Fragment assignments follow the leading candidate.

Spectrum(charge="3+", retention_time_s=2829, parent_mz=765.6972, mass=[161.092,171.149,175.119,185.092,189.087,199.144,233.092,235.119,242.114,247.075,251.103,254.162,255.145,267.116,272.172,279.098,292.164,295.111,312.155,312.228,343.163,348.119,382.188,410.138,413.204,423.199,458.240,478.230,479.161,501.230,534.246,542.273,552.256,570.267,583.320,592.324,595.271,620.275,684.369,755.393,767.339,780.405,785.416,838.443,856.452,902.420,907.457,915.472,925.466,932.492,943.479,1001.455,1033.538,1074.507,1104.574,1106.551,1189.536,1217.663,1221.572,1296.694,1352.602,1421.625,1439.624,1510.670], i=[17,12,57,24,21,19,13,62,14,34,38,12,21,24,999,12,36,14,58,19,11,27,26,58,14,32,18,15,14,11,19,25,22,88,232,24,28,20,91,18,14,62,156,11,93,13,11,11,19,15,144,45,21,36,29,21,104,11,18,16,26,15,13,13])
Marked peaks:
y1 +R	175.119
y2 +P	272.172
y5 +PVD	583.320
y5++	292.164
y6 +T	684.369
y7 +T	785.416
y8 +A	856.452
y10 +YS	1106.551
y11 +D	1221.572
b2 +ST	189.087
b4 +PH	423.199
b5 +F	570.267
b7 +PI	780.405
b9 +YM	1074.507
b10 +D	1189.536
b10++	595.271
b11 +Y	1352.602
b12 +S	1439.624
b13 +A	1510.670
y2-H2O	254.162
y2-NH3	255.145
y8-H2O	838.443
b5-H2O	552.256
b12-H2O	1421.625
a2	161.092
a5	542.273
internal-YS-H2O	233.092
internal-PH	235.119
internal-MD	247.075
internal-YS	251.103
internal-YM-CO	267.116
internal-DY	279.098
internal-YM	295.111
internal-PVD	312.155
internal-PHF	382.188
internal-YMD	410.138
internal-TPVD	413.204
internal-PHFPI	592.324
internal-PIYMD	620.275
Peptide: STPHFPIYMDYSATTPVDPR
Reliability: firm, 99%
Modifications: none | Monoisotopic mass: 2294.0678 Da | Error: +0.9 ppm | Share of listed intensity explained: 82% | Cleavages seen: 13 of 19 | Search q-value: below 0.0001 | Source protein: Cysteine desulfurase IscS (iscS, Q0KCH2) | Location: 2-21 | Species: Cupriavidus necator | Measured neutral mass: 2294.070 Da

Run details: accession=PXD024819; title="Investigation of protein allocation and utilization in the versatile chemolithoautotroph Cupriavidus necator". The sample material stems from Cupriavidus necator H16. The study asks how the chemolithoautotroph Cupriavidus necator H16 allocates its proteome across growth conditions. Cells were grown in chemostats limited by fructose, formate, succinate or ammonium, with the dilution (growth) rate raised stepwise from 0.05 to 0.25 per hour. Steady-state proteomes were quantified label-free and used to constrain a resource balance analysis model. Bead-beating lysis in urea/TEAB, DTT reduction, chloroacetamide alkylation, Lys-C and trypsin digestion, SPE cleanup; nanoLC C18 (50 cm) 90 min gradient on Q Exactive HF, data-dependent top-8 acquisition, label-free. Experimental condition: strain: H16 (DSM 428); genome: GCA_000009285.2; material: whole cells; setting: chemostat steady state; medium: minimal medium, ammonium limitation (fructose carbon source); dilution rate: 0.25 per hour. The peptides come from proteins digested with trypsin. Fragmentation by HCD; spectra measured on Q Exactive HF.